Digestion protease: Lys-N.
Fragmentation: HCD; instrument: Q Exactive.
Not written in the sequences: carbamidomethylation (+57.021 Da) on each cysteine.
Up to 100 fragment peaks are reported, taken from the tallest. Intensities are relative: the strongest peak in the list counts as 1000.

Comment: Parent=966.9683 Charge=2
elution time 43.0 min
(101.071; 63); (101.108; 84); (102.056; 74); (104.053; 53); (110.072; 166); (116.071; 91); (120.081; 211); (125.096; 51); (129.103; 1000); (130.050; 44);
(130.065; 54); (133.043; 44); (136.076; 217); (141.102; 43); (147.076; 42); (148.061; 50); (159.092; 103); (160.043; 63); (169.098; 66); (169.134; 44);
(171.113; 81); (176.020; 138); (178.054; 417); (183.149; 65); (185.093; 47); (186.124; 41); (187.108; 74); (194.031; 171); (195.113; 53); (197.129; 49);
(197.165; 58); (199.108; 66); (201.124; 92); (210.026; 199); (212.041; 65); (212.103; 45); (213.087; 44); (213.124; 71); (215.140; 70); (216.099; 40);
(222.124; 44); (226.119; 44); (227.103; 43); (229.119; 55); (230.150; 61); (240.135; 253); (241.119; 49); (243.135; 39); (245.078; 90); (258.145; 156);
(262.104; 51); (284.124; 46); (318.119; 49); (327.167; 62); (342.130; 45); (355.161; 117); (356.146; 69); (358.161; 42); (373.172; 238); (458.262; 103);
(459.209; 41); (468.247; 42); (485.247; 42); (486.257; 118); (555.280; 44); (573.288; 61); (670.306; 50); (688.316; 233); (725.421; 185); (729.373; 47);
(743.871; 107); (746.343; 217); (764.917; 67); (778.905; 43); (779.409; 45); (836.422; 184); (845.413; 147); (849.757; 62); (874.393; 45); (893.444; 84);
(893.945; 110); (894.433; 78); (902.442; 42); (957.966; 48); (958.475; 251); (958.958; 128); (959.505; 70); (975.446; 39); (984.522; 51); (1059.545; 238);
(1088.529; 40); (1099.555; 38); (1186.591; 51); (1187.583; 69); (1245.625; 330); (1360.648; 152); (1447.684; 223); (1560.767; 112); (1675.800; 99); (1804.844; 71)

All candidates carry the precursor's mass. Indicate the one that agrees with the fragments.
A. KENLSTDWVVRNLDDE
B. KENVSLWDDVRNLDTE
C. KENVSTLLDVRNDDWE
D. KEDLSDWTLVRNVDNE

Answer: D
How many b and y ions match? 6 for A, 7 for B, 6 for C and 23 for D.

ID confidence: 99%
Peaks accounted for: 148.061 (y1 +E) | 262.104 (y2 +N) | 746.343 (y6) | 845.413 (y7 +V) | 1059.545 (y9 +TL) | 1245.625 (y10 +W) | 1360.648 (y11 +D) | 1447.684 (y12 +S) | 1560.767 (y13 +L) | 1675.800 (y14 +D) | 1804.844 (y15 +E) | 258.145 (b2 +KE) | 373.172 (b3 +D) | 486.257 (b4 +L) | 573.288 (b5 +S) | 688.316 (b6 +D) | 874.393 (b7 +W) | 975.446 (b8 +T) | 1088.529 (b9 +L) | 729.373 (b12^2+ +VRN) | 778.905 (b13^2+ +V) | 836.422 (b14^2+ +D) | 893.444 (b15^2+ +N) | 130.050 (y1-H2O) | 245.078 (y2-NH3) | 240.135 (b2-H2O) | 241.119 (b2-NH3) | 355.161 (b3-H2O) | 356.146 (b3-NH3) | 468.247 (b4-H2O) | 555.280 (b5-H2O) | 670.306 (b6-H2O) | 101.108 (a1) | 230.150 (a2) | 458.262 (a4) | 957.966 (p-H2O^2+) | 197.129 (int(TL-H2O)) | 201.124 (int(LS)) | 215.140 (int(TL)) | 229.119 (int(DL)) | 358.161 (int(EDL)) | 485.247 (int(RNVD)) | 102.056 (imm(E)) | 159.092 (imm(W)) | 779.409 (b13^2+ iso1) | 893.945 (b15^2+ iso1)